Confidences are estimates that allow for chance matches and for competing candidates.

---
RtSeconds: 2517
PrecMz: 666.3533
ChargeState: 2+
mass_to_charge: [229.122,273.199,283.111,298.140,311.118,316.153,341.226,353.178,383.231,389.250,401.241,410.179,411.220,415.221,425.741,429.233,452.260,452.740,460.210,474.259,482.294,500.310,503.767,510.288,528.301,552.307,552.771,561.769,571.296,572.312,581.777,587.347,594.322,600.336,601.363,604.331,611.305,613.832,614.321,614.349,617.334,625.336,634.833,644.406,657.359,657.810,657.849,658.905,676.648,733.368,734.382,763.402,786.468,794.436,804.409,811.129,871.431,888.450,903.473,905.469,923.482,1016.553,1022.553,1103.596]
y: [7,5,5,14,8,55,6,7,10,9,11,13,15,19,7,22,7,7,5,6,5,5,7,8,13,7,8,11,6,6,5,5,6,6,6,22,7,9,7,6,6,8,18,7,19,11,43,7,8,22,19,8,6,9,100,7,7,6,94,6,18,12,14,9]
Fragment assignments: 604.33: y5, 733.37: y6 +E, 804.41: y7 +A, 903.47: y8 +V, 1016.55: y9 +L, 1103.60: y10 +S, 552.31: y10++, 229.12: b2 +LD, 316.15: b3 +S, 429.23: b4 +L, 528.30: b5 +V, 298.14: b3-H2O, 411.22: b4-H2O, 510.29: b5-H2O, 401.24: a4, 500.31: a5, 657.36: p-H2O++, 657.85: p-NH3++, 415.22: int. DSLV
Top hit: LDSLVAEQ(deam)LQSK
Match confidence: tentative, 50%
Runners-up: LDSLVAEQLQ(deam)SK, tentative, 45%
The site of the modification is ambiguous.
Protein: Fc gamma binding protein (FCGBP, A0AAA9SGY6)
Taxon: Bos taurus

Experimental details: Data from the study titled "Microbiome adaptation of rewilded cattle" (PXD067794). The sample material stems from Bos taurus. Sample details: material: feces; setting: rewilded free-ranging herd, forest and coastal foraging; extract: microbial cell protein, in-gel tryptic digest. The peptides result from digestion with trypsin. MS used: timsTOF Pro.